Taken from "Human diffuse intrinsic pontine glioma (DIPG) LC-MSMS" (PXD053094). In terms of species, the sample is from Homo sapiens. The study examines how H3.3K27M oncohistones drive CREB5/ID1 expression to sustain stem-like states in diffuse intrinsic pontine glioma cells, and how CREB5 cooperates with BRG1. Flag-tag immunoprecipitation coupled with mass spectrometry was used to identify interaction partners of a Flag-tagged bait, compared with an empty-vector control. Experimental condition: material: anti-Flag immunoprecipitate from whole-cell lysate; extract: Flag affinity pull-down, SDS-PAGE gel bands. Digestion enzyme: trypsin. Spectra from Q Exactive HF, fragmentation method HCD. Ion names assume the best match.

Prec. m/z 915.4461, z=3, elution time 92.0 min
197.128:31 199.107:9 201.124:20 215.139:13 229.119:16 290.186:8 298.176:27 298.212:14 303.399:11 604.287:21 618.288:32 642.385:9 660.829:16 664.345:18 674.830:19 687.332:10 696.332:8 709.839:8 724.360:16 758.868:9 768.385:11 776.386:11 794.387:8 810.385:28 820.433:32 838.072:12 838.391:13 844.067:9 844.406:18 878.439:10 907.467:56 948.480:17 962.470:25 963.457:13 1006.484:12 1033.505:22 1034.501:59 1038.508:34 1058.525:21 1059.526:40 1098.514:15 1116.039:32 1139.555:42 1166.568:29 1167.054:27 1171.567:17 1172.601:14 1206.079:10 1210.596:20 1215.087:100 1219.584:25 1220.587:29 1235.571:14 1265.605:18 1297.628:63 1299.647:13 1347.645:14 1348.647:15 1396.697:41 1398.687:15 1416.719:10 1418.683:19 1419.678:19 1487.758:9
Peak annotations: -
Peptide call: no confident match
Observed mass: 2743.316 Da